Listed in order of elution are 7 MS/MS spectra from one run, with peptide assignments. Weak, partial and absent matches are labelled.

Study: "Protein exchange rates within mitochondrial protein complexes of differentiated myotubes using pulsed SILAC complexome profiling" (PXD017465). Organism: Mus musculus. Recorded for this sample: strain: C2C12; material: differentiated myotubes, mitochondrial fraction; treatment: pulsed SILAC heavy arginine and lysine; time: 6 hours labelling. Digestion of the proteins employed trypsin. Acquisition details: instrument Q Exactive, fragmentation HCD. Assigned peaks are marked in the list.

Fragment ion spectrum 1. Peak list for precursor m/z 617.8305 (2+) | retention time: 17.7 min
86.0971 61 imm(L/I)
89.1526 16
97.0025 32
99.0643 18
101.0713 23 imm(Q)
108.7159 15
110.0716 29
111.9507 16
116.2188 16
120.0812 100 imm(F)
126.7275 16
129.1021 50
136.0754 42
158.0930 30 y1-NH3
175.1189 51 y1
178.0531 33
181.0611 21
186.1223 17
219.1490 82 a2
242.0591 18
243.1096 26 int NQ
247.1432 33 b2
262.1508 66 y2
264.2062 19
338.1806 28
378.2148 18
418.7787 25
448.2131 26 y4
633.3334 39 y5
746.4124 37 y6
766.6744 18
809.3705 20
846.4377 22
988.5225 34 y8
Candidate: FVNQLK(cam)GESR
Conf.: more likely than not, 65%
Alternatives: FVNQLKGE(cam)SR, less likely, 10%

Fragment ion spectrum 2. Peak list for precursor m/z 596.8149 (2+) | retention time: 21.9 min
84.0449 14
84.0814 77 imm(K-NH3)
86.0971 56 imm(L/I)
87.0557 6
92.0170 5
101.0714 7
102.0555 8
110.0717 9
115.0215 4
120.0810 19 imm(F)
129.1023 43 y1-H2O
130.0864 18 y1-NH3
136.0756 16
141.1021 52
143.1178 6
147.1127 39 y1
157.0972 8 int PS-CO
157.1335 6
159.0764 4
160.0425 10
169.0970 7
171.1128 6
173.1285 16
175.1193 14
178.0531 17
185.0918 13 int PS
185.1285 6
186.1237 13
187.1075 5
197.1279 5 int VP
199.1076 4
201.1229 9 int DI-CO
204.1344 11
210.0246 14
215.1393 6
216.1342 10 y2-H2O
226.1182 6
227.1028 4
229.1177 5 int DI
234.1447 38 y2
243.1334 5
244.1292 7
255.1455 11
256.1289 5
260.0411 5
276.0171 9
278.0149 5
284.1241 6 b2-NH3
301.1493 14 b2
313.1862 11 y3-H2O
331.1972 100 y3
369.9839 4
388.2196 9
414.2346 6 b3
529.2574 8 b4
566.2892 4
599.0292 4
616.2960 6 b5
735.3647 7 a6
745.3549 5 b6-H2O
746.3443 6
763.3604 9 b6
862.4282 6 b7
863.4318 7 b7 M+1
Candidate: K(cam)DIDSFVPSK
Conf.: about even, 40%
Alternatives: (cam)-KDIDSFVPSK, less likely, 30%

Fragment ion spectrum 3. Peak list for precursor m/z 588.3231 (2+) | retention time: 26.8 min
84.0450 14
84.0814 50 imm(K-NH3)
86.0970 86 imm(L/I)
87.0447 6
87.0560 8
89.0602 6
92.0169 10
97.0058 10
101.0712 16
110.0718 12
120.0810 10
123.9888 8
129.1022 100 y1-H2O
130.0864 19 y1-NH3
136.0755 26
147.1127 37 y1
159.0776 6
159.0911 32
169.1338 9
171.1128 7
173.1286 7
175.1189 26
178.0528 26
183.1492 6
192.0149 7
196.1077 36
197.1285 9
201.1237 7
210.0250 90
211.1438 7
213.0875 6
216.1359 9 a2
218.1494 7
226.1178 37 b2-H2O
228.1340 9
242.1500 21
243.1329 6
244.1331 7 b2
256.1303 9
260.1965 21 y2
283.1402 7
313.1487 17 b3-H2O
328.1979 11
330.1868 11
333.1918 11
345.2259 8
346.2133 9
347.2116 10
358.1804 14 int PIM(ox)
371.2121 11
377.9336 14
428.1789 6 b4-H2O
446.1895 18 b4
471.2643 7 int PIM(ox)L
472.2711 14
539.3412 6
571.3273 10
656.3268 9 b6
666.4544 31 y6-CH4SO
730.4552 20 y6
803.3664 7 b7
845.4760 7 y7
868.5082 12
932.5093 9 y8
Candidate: (fo)-SKSDPIM(ox)LLK
Conf.: highly likely, 85%
Alternatives: none close
Mods: formylation on the N-terminus and oxidation on M7
Elemental formula: C51H90N12O17S
Precursor error: +4.2 ppm
Matched intensity: 46%
Source protein: Pyruvate dehydrogenase E1 component subunit alpha, somatic form, mitochondrial (Pdha1, P35486)
Order taken from the database: S1-K2, P5-I6

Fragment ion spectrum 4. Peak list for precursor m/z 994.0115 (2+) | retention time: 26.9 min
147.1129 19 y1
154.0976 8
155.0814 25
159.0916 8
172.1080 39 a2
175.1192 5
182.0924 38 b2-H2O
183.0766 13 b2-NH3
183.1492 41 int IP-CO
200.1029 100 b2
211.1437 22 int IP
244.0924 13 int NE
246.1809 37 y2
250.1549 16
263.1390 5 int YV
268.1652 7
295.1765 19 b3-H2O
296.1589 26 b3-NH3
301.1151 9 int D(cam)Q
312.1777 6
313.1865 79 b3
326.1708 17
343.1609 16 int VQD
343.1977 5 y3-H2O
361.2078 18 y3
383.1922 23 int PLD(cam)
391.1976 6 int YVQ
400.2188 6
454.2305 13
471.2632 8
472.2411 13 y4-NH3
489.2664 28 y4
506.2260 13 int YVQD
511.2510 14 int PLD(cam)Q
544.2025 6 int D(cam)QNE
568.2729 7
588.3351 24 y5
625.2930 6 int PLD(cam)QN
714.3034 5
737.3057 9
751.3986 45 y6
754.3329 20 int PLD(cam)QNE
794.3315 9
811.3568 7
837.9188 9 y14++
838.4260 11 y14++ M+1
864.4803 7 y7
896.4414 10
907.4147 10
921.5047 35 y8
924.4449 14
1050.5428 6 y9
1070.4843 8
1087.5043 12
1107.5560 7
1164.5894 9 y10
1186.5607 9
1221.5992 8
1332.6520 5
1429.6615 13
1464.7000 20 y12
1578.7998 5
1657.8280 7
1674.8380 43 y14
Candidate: QAIPLD(cam)QNEGIYVQDVK
Conf.: about even, 40%
Alternatives: QAIPLDQNE(cam)GIYVQDVK, less likely, 25%

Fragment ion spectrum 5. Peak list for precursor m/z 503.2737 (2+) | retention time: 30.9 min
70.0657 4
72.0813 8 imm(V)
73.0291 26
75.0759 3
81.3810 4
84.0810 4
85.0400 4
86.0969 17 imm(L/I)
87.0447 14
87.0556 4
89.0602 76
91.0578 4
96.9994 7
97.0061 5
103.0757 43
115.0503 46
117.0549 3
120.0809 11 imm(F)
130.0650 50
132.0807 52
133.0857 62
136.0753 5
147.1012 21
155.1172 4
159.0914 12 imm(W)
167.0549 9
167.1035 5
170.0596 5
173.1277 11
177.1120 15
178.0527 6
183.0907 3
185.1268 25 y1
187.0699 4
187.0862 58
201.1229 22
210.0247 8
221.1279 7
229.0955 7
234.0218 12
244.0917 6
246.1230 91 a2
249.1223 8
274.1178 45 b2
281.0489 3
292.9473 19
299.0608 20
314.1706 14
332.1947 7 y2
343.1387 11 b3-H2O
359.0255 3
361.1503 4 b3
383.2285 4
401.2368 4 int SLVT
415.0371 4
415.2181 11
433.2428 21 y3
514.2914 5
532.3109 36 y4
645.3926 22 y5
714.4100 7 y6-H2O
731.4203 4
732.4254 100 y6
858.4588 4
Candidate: SWSLVTFR(+10)
Conf.: almost certain, 99%
Alternatives: none close
Mods: a heavy SILAC label on R8
Elemental formula: C41[13C]6H70N8[15N]4O12
Precursor error: +1.0 ppm
Matched intensity: 37%
Source protein: Plectin (Plec, Q9QXS1)
Order taken from the database: S1-W2

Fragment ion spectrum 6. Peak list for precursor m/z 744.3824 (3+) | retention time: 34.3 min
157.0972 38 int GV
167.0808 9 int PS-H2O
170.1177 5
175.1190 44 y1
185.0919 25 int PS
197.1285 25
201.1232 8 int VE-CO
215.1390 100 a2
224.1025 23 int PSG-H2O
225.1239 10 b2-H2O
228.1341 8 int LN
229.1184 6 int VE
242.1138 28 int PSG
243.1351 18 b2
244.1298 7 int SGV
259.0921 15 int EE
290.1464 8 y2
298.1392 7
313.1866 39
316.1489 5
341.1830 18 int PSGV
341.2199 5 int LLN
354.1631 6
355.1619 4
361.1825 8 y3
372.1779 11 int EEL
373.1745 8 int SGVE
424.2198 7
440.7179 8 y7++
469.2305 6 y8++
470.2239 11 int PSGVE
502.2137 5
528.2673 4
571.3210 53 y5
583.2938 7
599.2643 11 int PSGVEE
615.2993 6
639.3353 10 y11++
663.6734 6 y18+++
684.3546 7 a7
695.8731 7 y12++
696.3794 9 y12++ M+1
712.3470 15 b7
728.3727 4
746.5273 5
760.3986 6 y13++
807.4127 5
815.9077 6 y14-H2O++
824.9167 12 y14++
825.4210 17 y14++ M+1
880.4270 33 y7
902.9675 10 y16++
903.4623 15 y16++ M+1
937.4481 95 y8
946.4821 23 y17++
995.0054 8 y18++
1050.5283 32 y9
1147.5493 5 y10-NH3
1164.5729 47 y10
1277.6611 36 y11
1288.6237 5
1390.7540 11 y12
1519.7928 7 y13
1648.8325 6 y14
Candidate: ELPSGVEELLNLGH(cam)DPLADR
Conf.: about even, 40%
Alternatives: ELPSGVEELLNLGHD(cam)PLADR, less likely, 35%

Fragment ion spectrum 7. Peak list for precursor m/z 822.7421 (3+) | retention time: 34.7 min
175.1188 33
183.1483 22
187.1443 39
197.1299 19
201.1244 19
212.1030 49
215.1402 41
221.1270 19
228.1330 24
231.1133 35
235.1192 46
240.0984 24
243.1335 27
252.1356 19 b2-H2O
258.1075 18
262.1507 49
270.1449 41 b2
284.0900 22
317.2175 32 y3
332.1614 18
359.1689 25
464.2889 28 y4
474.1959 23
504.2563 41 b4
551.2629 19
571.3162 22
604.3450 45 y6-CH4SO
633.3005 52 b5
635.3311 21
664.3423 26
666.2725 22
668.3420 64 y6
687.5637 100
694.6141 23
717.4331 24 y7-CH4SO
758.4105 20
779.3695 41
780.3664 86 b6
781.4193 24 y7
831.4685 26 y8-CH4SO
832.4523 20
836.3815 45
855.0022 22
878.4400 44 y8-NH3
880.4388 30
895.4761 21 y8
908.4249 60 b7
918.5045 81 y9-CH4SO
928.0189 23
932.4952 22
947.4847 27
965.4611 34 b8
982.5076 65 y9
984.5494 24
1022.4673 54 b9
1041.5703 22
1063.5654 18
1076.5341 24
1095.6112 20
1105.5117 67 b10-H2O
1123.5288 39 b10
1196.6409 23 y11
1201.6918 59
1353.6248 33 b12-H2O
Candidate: (fo)-LQPHEFQGGTFTISNLGM(ox)FGIK
Conf.: highly likely, 90%
Alternatives: none close
Mods: formylation on the N-terminus and oxidation on M18
Elemental formula: C112H168N28O33S
Precursor error: -0.2 ppm
Matched intensity: 46%
Source protein: Dihydrolipoyllysine-residue acetyltransferase component of pyruvate dehydrogenase complex, mitochondrial (Dlat, Q8BMF4)
Order taken from the database: L1-Q2, P3-H4, T12-I13, G17-M18, G20-K22